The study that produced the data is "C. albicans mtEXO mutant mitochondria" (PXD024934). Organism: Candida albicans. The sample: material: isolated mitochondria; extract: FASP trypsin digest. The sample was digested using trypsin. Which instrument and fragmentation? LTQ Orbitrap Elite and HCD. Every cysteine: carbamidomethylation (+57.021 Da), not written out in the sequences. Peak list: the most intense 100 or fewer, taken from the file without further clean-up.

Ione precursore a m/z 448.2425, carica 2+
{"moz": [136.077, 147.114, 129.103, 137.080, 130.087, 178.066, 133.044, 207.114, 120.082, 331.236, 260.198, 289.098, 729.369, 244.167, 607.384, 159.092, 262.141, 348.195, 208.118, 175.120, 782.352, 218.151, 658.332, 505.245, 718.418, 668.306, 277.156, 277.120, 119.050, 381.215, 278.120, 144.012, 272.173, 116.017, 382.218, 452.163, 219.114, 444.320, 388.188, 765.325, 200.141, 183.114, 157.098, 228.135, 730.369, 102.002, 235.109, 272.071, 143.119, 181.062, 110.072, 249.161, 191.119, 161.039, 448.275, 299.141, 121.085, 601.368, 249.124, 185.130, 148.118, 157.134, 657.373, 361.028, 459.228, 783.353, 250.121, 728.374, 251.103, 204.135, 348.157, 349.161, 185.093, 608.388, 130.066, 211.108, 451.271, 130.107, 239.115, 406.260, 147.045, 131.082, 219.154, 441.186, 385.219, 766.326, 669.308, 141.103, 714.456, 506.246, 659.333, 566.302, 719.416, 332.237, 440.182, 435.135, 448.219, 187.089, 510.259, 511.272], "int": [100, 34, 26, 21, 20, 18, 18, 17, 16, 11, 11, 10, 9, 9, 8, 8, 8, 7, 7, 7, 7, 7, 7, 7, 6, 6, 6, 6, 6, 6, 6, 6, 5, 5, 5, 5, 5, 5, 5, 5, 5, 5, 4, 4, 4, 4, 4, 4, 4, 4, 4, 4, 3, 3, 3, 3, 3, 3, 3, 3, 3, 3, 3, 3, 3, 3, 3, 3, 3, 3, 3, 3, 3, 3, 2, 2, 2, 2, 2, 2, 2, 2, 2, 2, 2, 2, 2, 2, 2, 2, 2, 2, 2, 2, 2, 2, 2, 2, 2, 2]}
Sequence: CQYLALK - 0.99
Monoisotopic mass: 894.4633 Da; Mass error: +7.9 ppm; Explained intensity: 46%; Bond coverage: 5 of 6; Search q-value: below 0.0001; From protein: Uncharacterized protein (CAALFM_C105190CA, A0A1D8PDI1); Position in protein: 59-65; Species: Candida albicans; Observed mass: 894.470 Da
Interpreted peaks:
y1 147.114
y2 260.198
y3 331.236
y4 444.320
y5 607.384
b2 289.098
b3 452.163
y1-H2O 129.103
y1-NH3 130.087
y6-NH3 718.418
b2-NH3 272.071
b3-NH3 435.135
a1 133.044
int(YLA) 348.195
Imm-Y 136.077
y1-H2O isotope 130.107
Imm-Y isotope 137.080
y1 isotope 148.118
y3 isotope 332.237
y5 isotope 608.388
y6-NH3 isotope 719.416